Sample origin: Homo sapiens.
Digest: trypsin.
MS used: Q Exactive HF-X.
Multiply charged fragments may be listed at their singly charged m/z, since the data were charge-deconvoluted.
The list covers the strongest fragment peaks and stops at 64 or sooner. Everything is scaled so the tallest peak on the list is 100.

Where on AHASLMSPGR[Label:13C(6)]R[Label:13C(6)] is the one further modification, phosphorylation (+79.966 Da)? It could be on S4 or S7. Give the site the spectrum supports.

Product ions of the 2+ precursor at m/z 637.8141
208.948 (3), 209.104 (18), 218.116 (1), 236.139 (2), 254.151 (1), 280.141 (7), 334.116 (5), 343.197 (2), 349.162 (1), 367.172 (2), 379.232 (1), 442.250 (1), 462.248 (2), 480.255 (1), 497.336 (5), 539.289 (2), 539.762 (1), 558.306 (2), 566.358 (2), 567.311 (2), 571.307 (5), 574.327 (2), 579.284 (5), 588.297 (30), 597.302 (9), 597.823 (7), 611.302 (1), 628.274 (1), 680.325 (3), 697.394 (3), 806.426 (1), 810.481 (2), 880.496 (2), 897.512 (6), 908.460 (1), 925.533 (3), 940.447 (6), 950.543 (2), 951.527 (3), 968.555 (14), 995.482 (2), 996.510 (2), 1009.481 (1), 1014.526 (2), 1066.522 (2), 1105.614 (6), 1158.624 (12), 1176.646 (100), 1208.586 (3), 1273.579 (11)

The site is S7, and the peptide is written AHASLMS[Phospho]PGR[Label:13C(6)]R[Label:13C(6)]. Placement on S7 fits b_4 at 367.172, b_5 at 480.255 and b_6 at 611.302; placement on S4 does not.

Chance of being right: 99%
Marked peaks: 209.104 = b_2 | 280.141 = b_3 | 349.162 = b_4-H2O | 367.172 = b_4 | 462.248 = b_5-H2O | 480.255 = b_5 | 497.336 = y_4 | 566.358 = y_5-H3PO4 | 611.302 = b_6 | 680.325 = b_7-H3PO4 | 697.394 = y_6-H3PO4 | 810.481 = y_7-H3PO4 | 897.512 = y_8-H3PO4 | 908.460 = y_7 | 968.555 = y_9-H3PO4 | 995.482 = y_8 | 996.510 = b_10-H3PO4 | 1066.522 = y_9 | 1105.614 = y_10-H3PO4